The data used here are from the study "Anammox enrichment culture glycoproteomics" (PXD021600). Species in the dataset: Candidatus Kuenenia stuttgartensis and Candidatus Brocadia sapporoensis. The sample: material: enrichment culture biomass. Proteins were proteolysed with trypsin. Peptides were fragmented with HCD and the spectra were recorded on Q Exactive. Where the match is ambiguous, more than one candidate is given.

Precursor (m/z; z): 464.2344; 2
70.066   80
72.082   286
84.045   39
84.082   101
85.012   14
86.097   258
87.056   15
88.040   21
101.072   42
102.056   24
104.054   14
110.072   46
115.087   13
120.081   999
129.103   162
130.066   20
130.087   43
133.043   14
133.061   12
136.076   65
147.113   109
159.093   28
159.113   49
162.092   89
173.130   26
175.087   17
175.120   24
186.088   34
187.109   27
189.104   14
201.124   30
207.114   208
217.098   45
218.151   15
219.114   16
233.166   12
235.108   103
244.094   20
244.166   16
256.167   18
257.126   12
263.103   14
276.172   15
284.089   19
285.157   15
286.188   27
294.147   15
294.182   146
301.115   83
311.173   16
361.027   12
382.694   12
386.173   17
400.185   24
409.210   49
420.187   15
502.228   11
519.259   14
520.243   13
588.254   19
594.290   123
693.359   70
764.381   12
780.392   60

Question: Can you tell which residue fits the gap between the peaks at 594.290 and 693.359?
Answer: For a gap of 99.069, the match is valine (V), with residue mass 99.068.

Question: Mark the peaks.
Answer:
- 72.082: imm V
- 84.045: imm Q-NH3
- 84.082: imm K-NH3
- 88.040: imm D
- 101.072: imm Q
- 120.081: imm F
- 129.103: y(1)-H2O
- 130.087: y(1)-NH3
- 147.113: y(1)
- 159.113: int. SV-CO
- 186.088: int. GQ
- 187.109: int. SV
- 207.114: a(2)
- 217.098: b(2)-H2O
- 235.108: b(2)
- 244.094: int. QD
- 263.103: int. DF
- 276.172: y(2)-H2O
- 285.157: int. VGQ
- 294.182: y(2)
- 301.115: int. GQD
- 400.185: int. VGQD
- 409.210: y(3)
- 502.228: b(5)-NH3
- 519.259: b(5)
- 520.243: y(4)-NH3
- 594.290: y(5)
- 693.359: y(6)
- 780.392: y(7)

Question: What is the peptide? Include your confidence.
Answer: FSVGQDFK
Estimated confidence: confident